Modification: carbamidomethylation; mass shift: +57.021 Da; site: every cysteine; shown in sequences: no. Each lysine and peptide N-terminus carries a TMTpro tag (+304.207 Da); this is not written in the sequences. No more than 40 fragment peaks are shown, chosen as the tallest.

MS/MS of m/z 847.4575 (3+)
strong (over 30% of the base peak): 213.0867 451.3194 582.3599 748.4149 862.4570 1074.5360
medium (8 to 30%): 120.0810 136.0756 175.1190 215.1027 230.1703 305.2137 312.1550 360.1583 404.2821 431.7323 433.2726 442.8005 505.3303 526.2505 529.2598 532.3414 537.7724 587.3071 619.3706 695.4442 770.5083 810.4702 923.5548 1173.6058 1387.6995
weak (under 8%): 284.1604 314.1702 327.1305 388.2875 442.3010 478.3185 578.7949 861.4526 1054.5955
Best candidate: QVSENPDVVDVMLDLMK
Posterior probability: 99%
Runners-up: none found
Cleavages seen: 14 of 16
Identified fragments: 451.3194 is y(1), 582.3599 is y(2), 695.4442 is y(3), 810.4702 is y(4), 923.5548 is y(5), 1054.5955 is y(6), 433.2726 is b(1), 532.3414 is b(2), 619.3706 is b(3), 748.4149 is b(4), 862.4570 is b(5), 1074.5360 is b(7), 1173.6058 is b(8), 1387.6995 is b(10), 213.0867 is int. PD, 215.1027 is int. DV, 312.1550 is int. PDV, 314.1702 is int. DVV, 327.1305 is int. NPD, 360.1583 is int. MLD, 526.2505 is int. PDVVD, 305.2137 is intact tag

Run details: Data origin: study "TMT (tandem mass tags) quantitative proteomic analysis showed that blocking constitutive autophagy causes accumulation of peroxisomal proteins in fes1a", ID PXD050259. Sample source (organism): Arabidopsis thaliana. Conditions of this sample: material: seedlings; medium: MS solid medium. Digestion enzyme: trypsin. Run on Q Exactive HF, fragmented with HCD.